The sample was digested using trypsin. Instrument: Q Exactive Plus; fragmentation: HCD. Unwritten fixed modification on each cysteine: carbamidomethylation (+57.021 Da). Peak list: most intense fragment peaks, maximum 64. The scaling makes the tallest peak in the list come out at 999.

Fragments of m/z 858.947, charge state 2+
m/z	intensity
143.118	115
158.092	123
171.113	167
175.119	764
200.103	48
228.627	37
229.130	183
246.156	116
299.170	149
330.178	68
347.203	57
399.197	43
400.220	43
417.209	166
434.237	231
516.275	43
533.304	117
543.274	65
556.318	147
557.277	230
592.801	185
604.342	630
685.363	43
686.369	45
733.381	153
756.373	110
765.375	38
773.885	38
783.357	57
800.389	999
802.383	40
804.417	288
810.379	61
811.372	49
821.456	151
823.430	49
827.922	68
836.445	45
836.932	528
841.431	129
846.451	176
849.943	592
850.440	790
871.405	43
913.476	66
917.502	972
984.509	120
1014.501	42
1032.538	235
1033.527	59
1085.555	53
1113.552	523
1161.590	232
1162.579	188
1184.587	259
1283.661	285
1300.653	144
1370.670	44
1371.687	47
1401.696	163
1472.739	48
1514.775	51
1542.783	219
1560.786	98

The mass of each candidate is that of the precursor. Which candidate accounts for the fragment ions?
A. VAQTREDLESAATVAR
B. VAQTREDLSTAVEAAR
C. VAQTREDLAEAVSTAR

C
b and y ions with a match: 15 for A, 15 for B and 27 for C.

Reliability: almost certain
What each peak is: 143.12 = a2, 158.09 = y1-17, 171.11 = b2, 175.12 = y1, 200.10 = int AQ, 229.13 = y2-17, 246.16 = y2, 299.17 = b3, 330.18 = y3-17, 347.20 = y3, 400.22 = b4, 417.21 = y4-17, 434.24 = y4, 516.28 = y5-17, 533.30 = y5, 556.32 = b5, 557.28 = b10^2, 592.80 = b11^2, 604.34 = y6, 685.36 = b6, 733.38 = y7, 765.38 = y14-17^2, 773.89 = y14^2, 783.36 = b7-17, 800.39 = b7, 804.42 = y8, 849.94 = precursor-18^2, 850.44 = precursor-17^2, 913.48 = b8, 917.50 = y9, 984.51 = b9, 1032.54 = y10, 1085.56 = a10, 1113.55 = b10, 1161.59 = y11, 1184.59 = b11, 1283.66 = b12, 1300.65 = y12-17, 1370.67 = b13, 1401.70 = y13-17, 1514.78 = a15, 1542.78 = b15